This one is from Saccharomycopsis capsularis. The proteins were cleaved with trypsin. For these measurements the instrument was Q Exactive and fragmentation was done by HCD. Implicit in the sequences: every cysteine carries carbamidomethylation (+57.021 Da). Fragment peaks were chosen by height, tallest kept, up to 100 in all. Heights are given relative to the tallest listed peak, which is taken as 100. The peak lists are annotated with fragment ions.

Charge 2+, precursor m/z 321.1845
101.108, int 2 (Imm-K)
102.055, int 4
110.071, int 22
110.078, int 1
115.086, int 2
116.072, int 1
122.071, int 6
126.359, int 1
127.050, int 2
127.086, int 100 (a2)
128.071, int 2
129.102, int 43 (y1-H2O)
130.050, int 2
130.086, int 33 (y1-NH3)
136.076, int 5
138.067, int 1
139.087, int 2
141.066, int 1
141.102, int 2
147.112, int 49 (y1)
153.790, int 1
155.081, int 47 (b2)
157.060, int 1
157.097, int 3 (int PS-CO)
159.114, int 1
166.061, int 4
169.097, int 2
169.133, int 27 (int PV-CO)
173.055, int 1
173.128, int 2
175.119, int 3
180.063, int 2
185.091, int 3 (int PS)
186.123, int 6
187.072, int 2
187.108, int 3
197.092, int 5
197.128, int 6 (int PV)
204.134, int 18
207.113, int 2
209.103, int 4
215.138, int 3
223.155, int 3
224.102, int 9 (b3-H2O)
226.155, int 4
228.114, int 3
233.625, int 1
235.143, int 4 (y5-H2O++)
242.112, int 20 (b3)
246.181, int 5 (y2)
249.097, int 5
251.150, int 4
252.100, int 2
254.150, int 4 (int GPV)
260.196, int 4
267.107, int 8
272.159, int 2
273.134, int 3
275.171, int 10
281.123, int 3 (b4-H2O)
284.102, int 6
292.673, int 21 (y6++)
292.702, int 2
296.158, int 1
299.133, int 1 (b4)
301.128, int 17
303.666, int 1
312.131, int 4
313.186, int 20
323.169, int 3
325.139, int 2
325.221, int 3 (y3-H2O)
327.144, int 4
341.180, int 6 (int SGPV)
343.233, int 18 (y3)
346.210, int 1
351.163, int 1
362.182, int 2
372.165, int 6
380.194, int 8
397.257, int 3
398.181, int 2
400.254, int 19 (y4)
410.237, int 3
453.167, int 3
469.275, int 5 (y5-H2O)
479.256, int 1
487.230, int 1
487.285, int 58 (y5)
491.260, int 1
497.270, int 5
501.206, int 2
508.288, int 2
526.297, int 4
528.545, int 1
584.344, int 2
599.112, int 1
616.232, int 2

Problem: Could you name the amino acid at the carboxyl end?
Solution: Residue: lysine (K).

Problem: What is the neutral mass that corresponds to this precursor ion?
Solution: With 1.00728 as the proton mass, (m/z − 1.00728) × 2 = 640.354 Da.

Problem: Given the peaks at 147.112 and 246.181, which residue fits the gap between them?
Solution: That is a gap of 99.069, so it matches valine (V) (residue mass 99.068).

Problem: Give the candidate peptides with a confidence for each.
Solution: GPSGPVK
P(correct): 99%
Other possibilities: none found